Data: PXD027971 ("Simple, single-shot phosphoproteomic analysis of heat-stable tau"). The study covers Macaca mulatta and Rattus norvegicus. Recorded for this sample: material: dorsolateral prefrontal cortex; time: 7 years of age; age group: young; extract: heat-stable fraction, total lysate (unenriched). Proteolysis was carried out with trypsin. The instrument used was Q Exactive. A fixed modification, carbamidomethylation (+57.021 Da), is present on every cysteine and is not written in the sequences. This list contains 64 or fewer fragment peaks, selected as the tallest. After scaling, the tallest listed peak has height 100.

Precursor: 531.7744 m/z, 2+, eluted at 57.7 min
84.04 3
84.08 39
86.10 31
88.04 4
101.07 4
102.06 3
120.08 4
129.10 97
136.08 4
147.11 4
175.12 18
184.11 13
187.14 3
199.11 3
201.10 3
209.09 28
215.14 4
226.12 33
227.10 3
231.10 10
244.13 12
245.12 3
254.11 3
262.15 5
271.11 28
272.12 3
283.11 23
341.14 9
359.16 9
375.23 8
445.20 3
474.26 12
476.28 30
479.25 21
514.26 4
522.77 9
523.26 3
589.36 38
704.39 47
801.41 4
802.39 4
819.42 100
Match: N(deam)KDDLTLSR
Confidence in the match: 99%
Modifications: deamidation on N1
Elemental formula: C43H75N13O18
Calculated mass: 1061.5353 Da
Precursor error: -1.0 ppm
Bonds covered: 8 of 8
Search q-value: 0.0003
Stretches of unproven order: none
Interpreted peaks:
175.12,y1
262.15,y2
375.23,y3
476.28,y4
589.36,y5
704.39,y6
819.42,y7
474.26,y8^2
244.13,b2
359.16,b3
245.12,y2-17
802.39,y7-17
226.12,b2-18
227.10,b2-17
341.14,b3-18
88.04,a1
522.77,p-18^2
523.26,p-17^2
187.14,internal LT-28
215.14,internal LT
84.08,immonium K-17
86.10,immonium L/I